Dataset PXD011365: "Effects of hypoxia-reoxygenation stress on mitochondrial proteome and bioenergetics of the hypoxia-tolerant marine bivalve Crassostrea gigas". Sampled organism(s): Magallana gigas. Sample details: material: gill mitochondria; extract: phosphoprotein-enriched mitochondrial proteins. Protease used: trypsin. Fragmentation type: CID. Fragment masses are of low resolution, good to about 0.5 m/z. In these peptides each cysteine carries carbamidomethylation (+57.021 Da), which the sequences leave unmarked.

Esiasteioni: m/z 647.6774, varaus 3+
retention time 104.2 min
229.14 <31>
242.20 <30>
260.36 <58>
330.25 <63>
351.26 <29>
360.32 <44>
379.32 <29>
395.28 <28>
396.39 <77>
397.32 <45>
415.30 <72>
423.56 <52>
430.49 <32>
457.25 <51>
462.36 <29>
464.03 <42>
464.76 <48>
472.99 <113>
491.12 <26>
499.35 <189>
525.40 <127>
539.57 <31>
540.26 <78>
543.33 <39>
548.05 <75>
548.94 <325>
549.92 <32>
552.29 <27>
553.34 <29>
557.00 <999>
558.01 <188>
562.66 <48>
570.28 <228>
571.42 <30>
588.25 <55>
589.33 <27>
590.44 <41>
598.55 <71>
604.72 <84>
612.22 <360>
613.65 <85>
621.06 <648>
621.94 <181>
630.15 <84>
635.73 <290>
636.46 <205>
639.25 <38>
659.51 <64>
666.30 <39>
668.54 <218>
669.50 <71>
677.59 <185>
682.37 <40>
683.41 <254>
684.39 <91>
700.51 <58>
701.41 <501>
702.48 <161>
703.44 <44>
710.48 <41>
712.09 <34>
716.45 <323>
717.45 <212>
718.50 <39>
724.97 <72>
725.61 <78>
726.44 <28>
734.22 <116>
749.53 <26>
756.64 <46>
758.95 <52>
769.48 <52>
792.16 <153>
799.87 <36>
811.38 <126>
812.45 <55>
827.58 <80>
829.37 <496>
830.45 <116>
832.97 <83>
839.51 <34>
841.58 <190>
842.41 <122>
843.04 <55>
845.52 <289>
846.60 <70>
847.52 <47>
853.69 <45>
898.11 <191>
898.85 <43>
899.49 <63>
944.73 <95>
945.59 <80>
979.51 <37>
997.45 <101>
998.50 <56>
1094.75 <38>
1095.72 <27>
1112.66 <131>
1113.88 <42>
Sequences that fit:
* EESELIQPAVEGTQAVLK | almost certain
Mods: none; Calculated monoisotopic mass: 1940.0102 Da; Matched intensity: 57%; Cleavages seen: 10 of 17; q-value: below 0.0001; Order taken from the database: E1-E4, P8-A9, T13-A15, L17-K18
Fragment assignments: 557.00: y11(2+), 621.06: y12(2+), 701.41: b6, 829.37: b7, 548.94: b10(2+), 716.45: y7, 845.52: y8, 683.41: b13-H2O(2+) or b6-H2O, 570.28: b5-H2O, 668.54: y13-H2O(2+), 841.58: b16(2+), 499.35: b9(2+) or y10-H2O(2+), 677.59: y13(2+), 702.48: b6 isotope, 792.16: b15(2+), 1112.66: y11, 811.38: b7-H2O, 830.45: b7 isotope, 734.22: y14(2+), 472.99: y9(2+), 997.45: b9, 613.65: b11(2+), 827.58: y8-H2O, 846.60: y8 isotope, 659.51: y6, 998.50: b9 isotope, 588.25: b5, 979.51: b9-H2O, 571.42: b5-H2O isotope, 589.33: b5 isotope